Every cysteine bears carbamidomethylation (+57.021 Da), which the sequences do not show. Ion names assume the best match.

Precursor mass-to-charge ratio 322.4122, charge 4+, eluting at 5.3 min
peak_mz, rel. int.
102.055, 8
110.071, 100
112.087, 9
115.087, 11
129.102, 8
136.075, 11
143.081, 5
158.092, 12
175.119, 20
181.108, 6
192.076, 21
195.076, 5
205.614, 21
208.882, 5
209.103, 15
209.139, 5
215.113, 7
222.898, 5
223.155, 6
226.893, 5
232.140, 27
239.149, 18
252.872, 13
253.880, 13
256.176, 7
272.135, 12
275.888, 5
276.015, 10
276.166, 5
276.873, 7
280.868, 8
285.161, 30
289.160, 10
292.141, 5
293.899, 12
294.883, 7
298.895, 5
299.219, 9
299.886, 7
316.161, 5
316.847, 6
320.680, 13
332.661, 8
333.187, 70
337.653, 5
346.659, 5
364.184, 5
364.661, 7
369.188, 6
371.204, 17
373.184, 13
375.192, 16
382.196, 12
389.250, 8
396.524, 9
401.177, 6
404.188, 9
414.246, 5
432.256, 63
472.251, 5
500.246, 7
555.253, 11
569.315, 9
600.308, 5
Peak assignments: 102.055 E immonium, 110.071 H immonium, 112.087 R-NH3 immonium, 158.092 y1-NH3, 175.119 y1, 181.108 int. AH-CO, 209.103 int. AH, 215.113 y2-NH3, 232.140 y2, 239.149 b2-NH3, 256.176 b2, 272.135 int. RD, 285.161 y5(2+), 316.161 y3-NH3, 320.680 y6(2+), 333.187 y3, 371.204 b3, 396.524 y10(3+), 401.177 int. RDE, 414.246 y4-H2O, 432.256 y4, 472.251 a4, 500.246 b4, 569.315 y5
Peptide: VRDEM(+15.99)AHVTGR (confident, 99%)
Modifications: oxidation on M5; Formula: C51H87N19O18S; Calculated monoisotopic mass: 1285.6197 Da; Precursor error: -0.0 ppm; Intensity explained: 59%; Backbone bonds with an ion: 10 of 10; Precursor neutral mass: 1285.620 Da; Residues whose order the peaks leave open: none

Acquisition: Organism: Mus musculus. The protein sample was treated with trypsin for digestion. Spectra were recorded on Q Exactive using HCD fragmentation.